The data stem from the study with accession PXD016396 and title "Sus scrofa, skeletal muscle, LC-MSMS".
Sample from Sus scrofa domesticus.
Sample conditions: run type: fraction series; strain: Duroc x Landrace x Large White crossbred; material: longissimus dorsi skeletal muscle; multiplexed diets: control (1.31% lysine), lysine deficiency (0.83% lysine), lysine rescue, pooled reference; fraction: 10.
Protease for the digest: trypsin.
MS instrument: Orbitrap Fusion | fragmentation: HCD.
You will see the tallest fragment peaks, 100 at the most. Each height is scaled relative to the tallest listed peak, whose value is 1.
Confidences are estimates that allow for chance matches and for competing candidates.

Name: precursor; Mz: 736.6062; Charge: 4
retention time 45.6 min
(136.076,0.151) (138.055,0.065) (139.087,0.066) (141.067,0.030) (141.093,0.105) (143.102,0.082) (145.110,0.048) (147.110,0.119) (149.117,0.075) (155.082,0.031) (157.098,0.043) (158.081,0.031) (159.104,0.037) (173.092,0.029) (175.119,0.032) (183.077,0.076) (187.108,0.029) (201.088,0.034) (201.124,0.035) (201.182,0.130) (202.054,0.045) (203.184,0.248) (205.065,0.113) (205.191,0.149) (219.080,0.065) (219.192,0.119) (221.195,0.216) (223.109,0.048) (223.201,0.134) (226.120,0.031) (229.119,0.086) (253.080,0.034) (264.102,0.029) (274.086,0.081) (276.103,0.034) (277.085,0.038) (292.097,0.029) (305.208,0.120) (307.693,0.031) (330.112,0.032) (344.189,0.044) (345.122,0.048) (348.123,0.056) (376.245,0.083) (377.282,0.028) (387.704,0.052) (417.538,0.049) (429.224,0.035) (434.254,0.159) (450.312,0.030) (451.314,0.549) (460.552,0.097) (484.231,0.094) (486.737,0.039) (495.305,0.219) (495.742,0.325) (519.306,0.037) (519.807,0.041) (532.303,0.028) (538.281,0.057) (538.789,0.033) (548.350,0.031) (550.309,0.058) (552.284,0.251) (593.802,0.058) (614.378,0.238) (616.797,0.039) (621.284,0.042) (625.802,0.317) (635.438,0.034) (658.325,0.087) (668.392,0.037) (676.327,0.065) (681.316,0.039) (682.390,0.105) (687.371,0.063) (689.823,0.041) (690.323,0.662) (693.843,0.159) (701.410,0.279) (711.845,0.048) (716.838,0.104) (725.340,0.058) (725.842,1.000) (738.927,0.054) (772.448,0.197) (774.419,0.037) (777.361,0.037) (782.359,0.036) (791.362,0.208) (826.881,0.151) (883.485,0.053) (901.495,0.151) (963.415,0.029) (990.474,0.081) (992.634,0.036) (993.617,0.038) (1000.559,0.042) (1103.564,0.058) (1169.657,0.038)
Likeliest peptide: (itraq8)-ASSHSTDLM(ox)EAMAM(ox)GSVEASYK(itraq8)
Estimated confidence: very high
Lower-ranked matches: -
Molecular formula: C108[13C]14H199N31[15N]2O44S3
Backbone bonds with an ion: 17 of 21
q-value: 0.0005
Protein match: Multifunctional fusion protein (PKM, A0A8D0Y5R0)
Protein's organism: Sus scrofa
Precursor neutral mass: 2942.396 Da
Peak identities: 136.076: imm(Y), 173.092: internal EA-CO, 183.077: internal EA-H2O, 187.108: internal SV, 201.088: internal EA, 201.124: internal DL-CO, 205.065: internal M(ox)G, 219.080: internal AM(ox), 229.119: internal DL, 274.086: internal M(ox)GS-H2O, 276.103: internal AM(ox)G, 277.085: internal M(ox)E, 292.097: internal M(ox)GS, 307.693: y2++, 330.112: internal M(ox)EA-H2O, 344.189: b4++, 348.123: internal M(ox)EA, 376.245: b1+, 387.704: b5++, 429.224: b6-H2O++, 451.314: y1+, 486.737: b7-H2O++, 495.742: b7++, 532.303: b3-H2O+, 550.309: b3+, 552.284: b8++, 614.378: y2+, 616.797: b9-H2O++, 625.802: b9++, 681.316: b10-H2O++, 687.371: b4+, 690.323: b10++, 701.410: y3+, 716.838: b11-H2O++, 725.842: b11++, 772.448: y4+, 782.359: b12-H2O++, 791.362: b12++, 826.881: b13++, 883.485: y5-H2O+, 901.495: y5+, 963.415: b16-H2O++, 990.474: b7+, 1000.559: y6+, 1103.564: b8+